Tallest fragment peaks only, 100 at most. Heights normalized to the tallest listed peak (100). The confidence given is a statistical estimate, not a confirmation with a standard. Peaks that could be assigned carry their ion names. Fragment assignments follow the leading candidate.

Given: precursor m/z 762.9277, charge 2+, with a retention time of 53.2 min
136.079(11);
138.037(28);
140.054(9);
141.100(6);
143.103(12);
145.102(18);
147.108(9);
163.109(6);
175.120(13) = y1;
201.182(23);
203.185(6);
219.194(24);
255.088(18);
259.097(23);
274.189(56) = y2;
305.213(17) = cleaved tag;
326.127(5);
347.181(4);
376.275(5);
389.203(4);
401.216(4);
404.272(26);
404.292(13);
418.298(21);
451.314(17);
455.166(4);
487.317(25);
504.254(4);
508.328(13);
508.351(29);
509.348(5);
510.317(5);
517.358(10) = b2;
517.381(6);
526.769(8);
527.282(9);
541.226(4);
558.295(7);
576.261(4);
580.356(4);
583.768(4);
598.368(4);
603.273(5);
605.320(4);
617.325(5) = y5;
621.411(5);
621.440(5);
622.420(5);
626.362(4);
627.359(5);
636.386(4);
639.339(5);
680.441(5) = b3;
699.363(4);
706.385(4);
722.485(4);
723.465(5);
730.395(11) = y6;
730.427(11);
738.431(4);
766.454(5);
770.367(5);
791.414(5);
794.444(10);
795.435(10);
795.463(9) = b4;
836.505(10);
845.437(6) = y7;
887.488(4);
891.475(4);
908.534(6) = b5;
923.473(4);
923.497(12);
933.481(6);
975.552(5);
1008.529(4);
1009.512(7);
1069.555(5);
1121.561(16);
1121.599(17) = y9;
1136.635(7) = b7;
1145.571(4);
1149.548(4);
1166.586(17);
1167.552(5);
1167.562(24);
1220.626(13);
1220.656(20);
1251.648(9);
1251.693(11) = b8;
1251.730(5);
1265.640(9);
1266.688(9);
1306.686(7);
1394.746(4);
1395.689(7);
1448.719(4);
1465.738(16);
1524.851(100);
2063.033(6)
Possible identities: {"(itraq8)-VIYDLIDDVR": "probable, 90%"}
Molecular formula: C62[13C]7H113N16[15N]O21 | Theoretical neutral mass: 1523.8502 Da | Explained intensity: 17% | Bond coverage: 8 of 9 | Observed mass: 1523.841 Da

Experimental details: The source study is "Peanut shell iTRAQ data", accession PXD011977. Source species: Arachis hypogaea. Digest: trypsin. Acquisition was done on TripleTOF 5600.